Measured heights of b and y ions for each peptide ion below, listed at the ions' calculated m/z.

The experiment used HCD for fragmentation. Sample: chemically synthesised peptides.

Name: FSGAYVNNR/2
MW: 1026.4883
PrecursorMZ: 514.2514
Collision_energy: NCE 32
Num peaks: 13
175.119 4 y1
235.108 20 b2
289.162 3 y2
292.129 16 b3
333.172 5 y5++
363.166 5 b4
403.205 22 y3
440.717 1 y8++
502.273 39 y4
665.337 61 y5
736.374 16 y6
793.395 100 y7
880.427 59 y8

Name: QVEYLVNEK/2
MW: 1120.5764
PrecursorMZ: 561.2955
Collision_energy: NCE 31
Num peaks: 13
147.113 32 y1
228.134 19 b2
276.155 22 y2
357.177 8 b3
383.211 2 y6++
390.198 96 y3
489.267 100 y4
520.240 1 b4
602.351 82 y5
765.414 76 y6
894.457 94 y7
975.478 2 b8
993.525 9 y8

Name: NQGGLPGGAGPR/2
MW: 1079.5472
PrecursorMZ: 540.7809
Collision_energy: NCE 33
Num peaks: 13
175.119 1 y1
243.109 25 b2
300.130 4 b3
306.167 16 y7++
329.193 2 y3
357.152 11 b4
457.252 2 y5
470.236 3 b5
514.273 6 y6
611.326 100 y7
724.410 5 y8
781.432 11 y9
838.453 56 y10

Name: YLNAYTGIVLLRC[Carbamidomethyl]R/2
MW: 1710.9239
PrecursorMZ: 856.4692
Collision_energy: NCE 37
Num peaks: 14
175.119 67 y1
277.155 78 b2
335.150 22 y2
391.198 100 b3
462.235 44 b4
544.324 11 y9++
661.374 28 y11++
717.419 11 y5
718.396 50 y12++
774.938 33 y13++
986.593 22 y8
1087.641 22 y9
1250.704 17 y10
1321.741 6 y11

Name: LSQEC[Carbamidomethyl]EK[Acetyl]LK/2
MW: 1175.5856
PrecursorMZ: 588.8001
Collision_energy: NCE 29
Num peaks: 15
147.113 26 y1
201.123 24 b2
260.197 20 y2
329.182 8 b3
360.191 11 y5++
430.302 20 y3
458.225 5 b4
488.742 22 y7++
532.258 25 y8++
559.345 22 y4
719.376 64 y5
848.418 100 y6
917.403 2 b7
976.477 44 y7
1063.509 65 y8

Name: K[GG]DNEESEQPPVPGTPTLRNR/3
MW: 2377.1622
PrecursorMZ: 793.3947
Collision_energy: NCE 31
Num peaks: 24
175.119 4 y1
358.172 10 b2
378.727 8 y6++
457.762 3 y8++
472.215 4 b3
506.288 100 y9++
555.823 4 y10++
601.258 5 b4
604.349 14 y11++
652.875 91 y12++
716.905 13 y13++
730.300 5 b5
756.448 3 y6
781.426 14 y14++
824.942 50 y15++
889.463 42 y16++
946.375 5 b7
953.984 20 y17++
1011.006 55 y18++
1068.519 42 y19++
1074.433 16 b8
1207.691 3 y11
1304.743 2 y12
1367.607 3 b11

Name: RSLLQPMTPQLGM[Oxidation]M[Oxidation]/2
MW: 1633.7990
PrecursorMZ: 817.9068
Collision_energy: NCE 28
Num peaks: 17
166.053 32 y1
313.089 16 y2
370.110 27 y3
470.309 11 b4
483.194 16 y4
598.367 100 b5
633.355 4 b11++
661.866 5 b12++
708.305 63 y6
735.384 5 b13++
809.353 17 y7
826.460 18 b7
927.508 64 b8
1037.446 33 y9
1152.619 23 b10
1265.703 29 b11
1322.725 12 b12

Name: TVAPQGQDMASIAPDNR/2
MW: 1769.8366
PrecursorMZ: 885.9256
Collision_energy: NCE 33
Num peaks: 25
175.119 8 y1
201.123 41 b2
272.160 9 b3
289.162 85 y2
404.189 4 y3
501.242 100 y4
572.279 82 y5
682.352 2 b7
685.363 18 y6
701.823 3 y13++
750.349 93 y14++
772.395 48 y7
785.868 23 y15++
843.432 40 y8
928.419 6 b9
974.472 39 y9
999.456 8 b10
1089.499 35 y10
1199.573 2 b12
1217.558 11 y11
1274.579 62 y12
1402.638 7 y13
1482.689 2 b15
1499.691 23 y14
1570.728 4 y15

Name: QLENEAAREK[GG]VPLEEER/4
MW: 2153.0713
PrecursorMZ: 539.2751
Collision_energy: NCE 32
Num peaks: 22
175.119 8 y1
242.150 3 b2
304.162 13 y2
386.695 36 y6++
433.204 15 y3
436.230 1 y7++
521.252 2 b9++
557.288 2 y13+++
562.247 55 y4
675.331 23 y5
699.870 2 y10++
735.389 8 y11++
756.352 1 b7
770.908 14 y12++
772.384 100 y6
835.429 7 y13++
871.452 4 y7
892.450 5 y14++
956.972 1 y15++
1013.514 2 y16++
1041.496 3 b9
1113.590 2 y8

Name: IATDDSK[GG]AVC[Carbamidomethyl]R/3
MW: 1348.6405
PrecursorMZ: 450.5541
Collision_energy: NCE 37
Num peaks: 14
175.119 19 y1
185.128 14 b2
335.150 34 y2
374.200 3 y5++
401.203 3 b4
417.716 3 y6++
434.218 41 y3
475.230 1 y7++
505.255 100 y4
583.267 1 y9++
747.393 15 y5
834.425 22 y6
949.452 17 y7
1064.479 14 y8

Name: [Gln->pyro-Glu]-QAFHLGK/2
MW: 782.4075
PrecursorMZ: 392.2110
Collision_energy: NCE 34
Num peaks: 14
147.113 32 y1
183.076 7 b2
204.134 87 y2
227.642 30 y4++
301.176 15 y5++
317.218 63 y3
330.145 1 b3
336.695 4 y6++
454.277 37 y4
467.204 100 b4
580.288 16 b5
601.346 7 y5
637.309 12 b6
672.383 1 y6

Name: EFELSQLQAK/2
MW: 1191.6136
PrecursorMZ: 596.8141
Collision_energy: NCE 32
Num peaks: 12
147.113 7 y1
218.150 15 y2
277.118 21 b2
337.695 2 y6++
346.208 17 y3
406.161 11 b3
459.293 23 y4
587.351 17 y5
674.383 100 y6
787.467 53 y7
916.510 44 y8
1063.578 2 y9